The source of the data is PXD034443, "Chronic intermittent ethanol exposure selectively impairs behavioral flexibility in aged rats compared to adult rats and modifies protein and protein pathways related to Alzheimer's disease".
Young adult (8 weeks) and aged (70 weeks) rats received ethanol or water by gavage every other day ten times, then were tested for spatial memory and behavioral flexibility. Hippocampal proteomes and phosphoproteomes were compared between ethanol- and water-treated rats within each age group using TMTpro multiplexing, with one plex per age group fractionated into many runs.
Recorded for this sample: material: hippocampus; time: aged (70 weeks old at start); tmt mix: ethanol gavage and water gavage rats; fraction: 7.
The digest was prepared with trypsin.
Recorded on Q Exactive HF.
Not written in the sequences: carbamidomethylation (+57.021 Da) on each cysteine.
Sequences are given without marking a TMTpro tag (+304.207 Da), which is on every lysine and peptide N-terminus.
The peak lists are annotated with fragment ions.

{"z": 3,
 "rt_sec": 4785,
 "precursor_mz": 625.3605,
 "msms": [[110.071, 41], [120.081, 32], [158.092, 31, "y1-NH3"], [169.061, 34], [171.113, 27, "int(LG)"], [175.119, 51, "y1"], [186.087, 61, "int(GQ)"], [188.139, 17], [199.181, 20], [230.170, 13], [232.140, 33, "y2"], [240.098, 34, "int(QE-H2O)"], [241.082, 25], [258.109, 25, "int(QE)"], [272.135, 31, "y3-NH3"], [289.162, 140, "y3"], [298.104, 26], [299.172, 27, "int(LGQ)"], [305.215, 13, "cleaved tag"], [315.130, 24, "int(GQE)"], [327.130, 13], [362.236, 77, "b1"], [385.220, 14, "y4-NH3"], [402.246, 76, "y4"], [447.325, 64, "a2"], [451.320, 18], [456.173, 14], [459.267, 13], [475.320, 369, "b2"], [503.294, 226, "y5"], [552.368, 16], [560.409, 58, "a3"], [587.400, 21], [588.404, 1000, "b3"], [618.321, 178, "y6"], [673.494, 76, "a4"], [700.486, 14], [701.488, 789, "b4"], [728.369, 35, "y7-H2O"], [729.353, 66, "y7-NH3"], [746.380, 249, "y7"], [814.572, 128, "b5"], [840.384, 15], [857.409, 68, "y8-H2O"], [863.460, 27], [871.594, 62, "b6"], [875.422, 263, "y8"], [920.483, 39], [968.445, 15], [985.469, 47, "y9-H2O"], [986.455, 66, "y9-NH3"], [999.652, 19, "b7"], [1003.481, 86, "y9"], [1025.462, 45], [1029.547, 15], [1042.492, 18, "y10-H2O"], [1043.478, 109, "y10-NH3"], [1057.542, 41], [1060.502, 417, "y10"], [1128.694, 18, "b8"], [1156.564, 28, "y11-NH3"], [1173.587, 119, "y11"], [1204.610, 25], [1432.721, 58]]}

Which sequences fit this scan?
#1 GILILGQEQDTLGGR [99%]

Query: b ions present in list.
b1, b2, b3, b4, b5, b6, b7 and b8.

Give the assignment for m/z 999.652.
That's b7 at m/z 999.652, in other words the first 7 residues (GILILGQ), charge 1+.

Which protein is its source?
Neuronal pentraxin receptor (Nptxr, O35764), residues 412 to 426.

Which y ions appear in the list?
y1, y2, y3, y4, y5, y6, y7, y8, y9, y10 and y11.